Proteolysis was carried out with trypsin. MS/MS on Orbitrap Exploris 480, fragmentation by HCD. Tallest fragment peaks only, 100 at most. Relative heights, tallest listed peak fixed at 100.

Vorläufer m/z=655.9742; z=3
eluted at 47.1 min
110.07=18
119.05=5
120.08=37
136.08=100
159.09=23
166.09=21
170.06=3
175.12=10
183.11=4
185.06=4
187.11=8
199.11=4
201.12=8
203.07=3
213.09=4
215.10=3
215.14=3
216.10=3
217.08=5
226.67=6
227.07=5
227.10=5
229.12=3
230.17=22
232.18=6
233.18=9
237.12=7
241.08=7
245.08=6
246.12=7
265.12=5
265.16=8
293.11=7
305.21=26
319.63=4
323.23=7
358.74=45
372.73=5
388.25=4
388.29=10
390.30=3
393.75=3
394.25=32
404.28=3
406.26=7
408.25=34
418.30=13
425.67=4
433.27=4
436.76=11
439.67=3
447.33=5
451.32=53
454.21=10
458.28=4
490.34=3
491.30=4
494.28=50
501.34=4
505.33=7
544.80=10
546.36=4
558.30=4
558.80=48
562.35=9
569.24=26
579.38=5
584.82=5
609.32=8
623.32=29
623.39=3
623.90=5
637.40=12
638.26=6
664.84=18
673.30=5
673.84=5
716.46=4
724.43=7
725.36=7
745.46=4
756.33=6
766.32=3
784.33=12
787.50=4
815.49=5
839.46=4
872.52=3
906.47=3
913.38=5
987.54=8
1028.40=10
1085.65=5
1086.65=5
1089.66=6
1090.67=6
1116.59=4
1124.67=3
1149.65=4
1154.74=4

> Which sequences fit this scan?
  [TMTpro]-C[Methylthio]DSQEDVDSWK[TMTpro] (99%)

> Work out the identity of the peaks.
451.32: y1+
637.40: y2+
724.43: y3+
839.46: y4+
454.21: b1+
569.24: b2+
784.33: b4+
913.38: b5+
1028.40: b6+
638.26: b3-H2O+
766.32: b4-H2O+
756.33: a4+
159.09: immonium W
305.21: whole tag

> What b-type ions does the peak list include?
b1, b2, b4, b5 and b6.